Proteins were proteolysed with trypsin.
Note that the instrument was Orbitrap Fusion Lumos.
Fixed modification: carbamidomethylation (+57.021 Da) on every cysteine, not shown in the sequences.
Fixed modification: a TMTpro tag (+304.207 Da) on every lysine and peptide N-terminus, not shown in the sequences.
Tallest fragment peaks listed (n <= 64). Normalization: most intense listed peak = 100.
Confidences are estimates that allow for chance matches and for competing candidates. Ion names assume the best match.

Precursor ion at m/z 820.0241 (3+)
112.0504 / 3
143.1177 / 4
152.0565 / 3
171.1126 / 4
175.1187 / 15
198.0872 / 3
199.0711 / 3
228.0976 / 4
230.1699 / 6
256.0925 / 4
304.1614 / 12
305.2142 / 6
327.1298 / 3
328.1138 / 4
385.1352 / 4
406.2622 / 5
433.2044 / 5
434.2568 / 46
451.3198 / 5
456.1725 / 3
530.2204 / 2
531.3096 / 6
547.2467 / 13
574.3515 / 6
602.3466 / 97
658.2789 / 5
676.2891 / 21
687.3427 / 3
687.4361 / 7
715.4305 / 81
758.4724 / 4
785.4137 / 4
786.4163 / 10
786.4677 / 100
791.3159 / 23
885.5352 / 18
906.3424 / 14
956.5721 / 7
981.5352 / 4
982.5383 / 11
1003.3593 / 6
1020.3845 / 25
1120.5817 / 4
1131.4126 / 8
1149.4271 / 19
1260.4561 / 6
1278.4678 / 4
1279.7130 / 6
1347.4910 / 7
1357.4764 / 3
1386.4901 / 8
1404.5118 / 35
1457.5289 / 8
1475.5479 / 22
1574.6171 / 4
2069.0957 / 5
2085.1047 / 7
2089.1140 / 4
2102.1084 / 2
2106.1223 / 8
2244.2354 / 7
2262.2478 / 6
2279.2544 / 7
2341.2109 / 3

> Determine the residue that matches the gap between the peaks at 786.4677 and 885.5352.
The peaks are 99.0675 apart, matching valine (V) with residue mass 99.0684.

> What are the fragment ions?
143.1177 int. AV-CO; 171.1126 int. AV; 175.1187 y1+; 304.1614 y2+; 305.2142 whole tag; 406.2622 a1+; 433.2044 y3+; 434.2568 b1+; 530.2204 y4-NH3+; 531.3096 b2+; 547.2467 y4+; 574.3515 a3+; 602.3466 b3+; 658.2789 y5-H2O+; 676.2891 y5+; 687.4361 a4+; 715.4305 b4+; 758.4724 a5+; 786.4677 b5+; 791.3159 y6+; 885.5352 b6+; 906.3424 y7+; 956.5721 b7+; 1003.3593 y8-NH3+; 1020.3845 y8+; 1131.4126 y9-H2O+; 1149.4271 y9+; 1260.4561 y10-H2O+; 1278.4678 y10+; 1347.4910 y11-H3PO4+; 1404.5118 y12-H3PO4+; 1475.5479 y13-H3PO4+; 1574.6171 y14-H3PO4+

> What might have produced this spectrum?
{"EPALAVAGS[Phospho]EENDDENEER": "99%"}

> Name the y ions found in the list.
y1, y2, y3, y4, y5, y6, y7, y8, y9 and y10.

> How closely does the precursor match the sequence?
The calculated m/z comes out at 820.0241, for an error of 0.0 ppm.

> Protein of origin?
Peptidylprolyl isomerase domain and WD repeat-containing protein 1 (Ppwd1, Q8CEC6), residues 31 to 49.

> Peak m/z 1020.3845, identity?
The peak at m/z 1020.3845 comes from y8+, that is, the last 8 residues (NDDENEER), charge 1+.